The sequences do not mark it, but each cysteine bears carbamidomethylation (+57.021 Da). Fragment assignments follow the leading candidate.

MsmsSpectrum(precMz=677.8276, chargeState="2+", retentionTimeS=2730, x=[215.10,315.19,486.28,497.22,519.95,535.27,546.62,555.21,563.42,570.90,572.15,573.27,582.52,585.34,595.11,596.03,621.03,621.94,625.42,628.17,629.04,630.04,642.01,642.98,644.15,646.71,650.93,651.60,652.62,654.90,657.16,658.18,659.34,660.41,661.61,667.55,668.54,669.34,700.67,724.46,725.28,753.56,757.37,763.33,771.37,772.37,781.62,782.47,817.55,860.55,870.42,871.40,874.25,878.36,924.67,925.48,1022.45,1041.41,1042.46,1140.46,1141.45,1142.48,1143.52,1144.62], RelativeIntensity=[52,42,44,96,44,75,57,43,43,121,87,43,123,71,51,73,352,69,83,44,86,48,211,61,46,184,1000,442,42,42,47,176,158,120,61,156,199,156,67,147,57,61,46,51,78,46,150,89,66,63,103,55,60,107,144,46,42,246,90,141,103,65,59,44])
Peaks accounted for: 215.10 is b2; 315.19 is y3-18; 535.27 is y5; 570.90 is y10^2; 763.33 is y7; 878.36 is y8; 1022.45 is b9; 1041.41 is y9; 1042.46 is y9+i; 1140.46 is y10; 1141.45 is y10+i
Putative peptide: TLVYDDISDGTR 90%
Modified residues: none
Formula: C57H91N15O23
Calculated monoisotopic mass: 1353.6412 Da
Share of listed intensity explained: 15%
Bonds covered: 6 of 11
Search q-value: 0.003

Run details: Proteolysis: trypsin. Fragmentation was done with CID. Fragment masses are of low resolution, good to about 0.5 m/z.